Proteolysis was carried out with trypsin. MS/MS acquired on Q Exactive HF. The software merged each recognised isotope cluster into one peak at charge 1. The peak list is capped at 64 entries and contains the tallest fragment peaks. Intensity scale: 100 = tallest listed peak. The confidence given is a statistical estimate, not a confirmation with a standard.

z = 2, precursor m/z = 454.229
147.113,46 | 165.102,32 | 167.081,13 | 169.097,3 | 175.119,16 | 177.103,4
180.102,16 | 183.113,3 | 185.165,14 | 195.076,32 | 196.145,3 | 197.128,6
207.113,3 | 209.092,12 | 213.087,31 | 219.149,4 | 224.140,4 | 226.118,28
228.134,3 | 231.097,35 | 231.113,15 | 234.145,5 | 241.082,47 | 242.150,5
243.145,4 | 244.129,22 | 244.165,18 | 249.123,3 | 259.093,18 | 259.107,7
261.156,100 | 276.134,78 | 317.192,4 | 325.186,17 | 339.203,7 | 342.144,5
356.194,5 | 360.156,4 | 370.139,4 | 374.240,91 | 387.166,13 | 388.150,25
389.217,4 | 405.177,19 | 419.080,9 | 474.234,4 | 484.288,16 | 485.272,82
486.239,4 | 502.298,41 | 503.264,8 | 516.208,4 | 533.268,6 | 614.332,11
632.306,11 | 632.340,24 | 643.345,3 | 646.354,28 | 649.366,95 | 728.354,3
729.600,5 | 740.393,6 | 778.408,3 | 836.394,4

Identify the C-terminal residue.
Lysine, K.

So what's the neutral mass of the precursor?
First m/z − 1.00728, then × 2: 906.443 Da.

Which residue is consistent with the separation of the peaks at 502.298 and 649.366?
Gap 147.068: phenylalanine (F), residue mass 147.068.

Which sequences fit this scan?
EEFQLNK (99%)

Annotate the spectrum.
y1 147.11
internal-LN 228.13
a2 231.10
b2-H2O 241.08
internal-QL 242.15
y2-H2O 243.15
y2-NH3 244.13
b2 259.09
y2 261.16
internal-FQ 276.13
y5++ 325.19
internal-QLN 356.19
y3 374.24
internal-EFQ-H2O 387.17
b3-H2O 388.15
internal-FQL 389.22
internal-EFQ 405.18
y4-H2O 484.29
y4-NH3 485.27
y4 502.30
internal-FQLN 503.26
b4-H2O 516.21
y5-NH3 632.34
y5 649.37
y6 778.41